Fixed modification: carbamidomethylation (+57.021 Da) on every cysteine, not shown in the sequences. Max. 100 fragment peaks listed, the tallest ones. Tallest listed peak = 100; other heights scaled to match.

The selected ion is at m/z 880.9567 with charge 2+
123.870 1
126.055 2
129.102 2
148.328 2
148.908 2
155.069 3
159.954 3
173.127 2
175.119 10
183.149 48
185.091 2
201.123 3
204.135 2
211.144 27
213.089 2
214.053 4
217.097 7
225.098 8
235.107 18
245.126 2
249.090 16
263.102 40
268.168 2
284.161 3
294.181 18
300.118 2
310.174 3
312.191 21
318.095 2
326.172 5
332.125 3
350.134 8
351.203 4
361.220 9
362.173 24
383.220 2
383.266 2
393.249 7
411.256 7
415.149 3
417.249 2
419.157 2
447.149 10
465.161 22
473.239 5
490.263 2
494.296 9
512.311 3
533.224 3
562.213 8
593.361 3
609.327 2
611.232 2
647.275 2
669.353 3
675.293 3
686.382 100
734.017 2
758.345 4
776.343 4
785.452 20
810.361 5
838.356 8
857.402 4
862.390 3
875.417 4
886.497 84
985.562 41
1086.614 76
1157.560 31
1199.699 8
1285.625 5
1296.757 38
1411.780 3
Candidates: {"FDSDPITVTVPVEVSR": "high"}
Error: -0.2 ppm | From protein: Clusterin (CLU, P10909) | Organism: Homo sapiens | Cleavage: one end was not made by the enzyme | Order not fixed by the main ion series: F1-D2, P11-V12, V14-S15
Interpreted peaks:
  175.119 y1
  361.220 y3
  490.263 y4
  686.382 y6
  785.452 y7
  886.497 y8
  985.562 y9
  1086.614 y10
  1199.699 y11
  1296.757 y12
  1411.780 y13
  263.102 b2
  350.134 b3
  465.161 b4
  562.213 b5
  675.293 b6
  776.343 b7
  875.417 b8
  245.126 y2-NH3
  473.239 y4-NH3
  669.353 y6-NH3
  332.125 b3-H2O
  447.149 b4-H2O
  857.402 b8-H2O
  235.107 a2
  173.127 TV-CO internal
  183.149 PI-CO internal
  201.123 TV internal
  211.144 PI internal
  294.181 PIT-H2O internal
  300.118 SDP internal
  312.191 PIT internal
  318.095 DSD internal
  326.172 DPI internal
  411.256 PITV internal
  415.149 DSDP internal
  512.311 PITVT internal

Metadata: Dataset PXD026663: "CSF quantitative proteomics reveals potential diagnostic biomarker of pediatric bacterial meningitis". Species of origin: Homo sapiens. Conditions of this sample: material: cerebrospinal fluid. The protease used was trypsin. The experiment used Q Exactive as its mass spectrometer. Where isotope peaks gave a fragment's charge, it was converted to its singly charged m/z.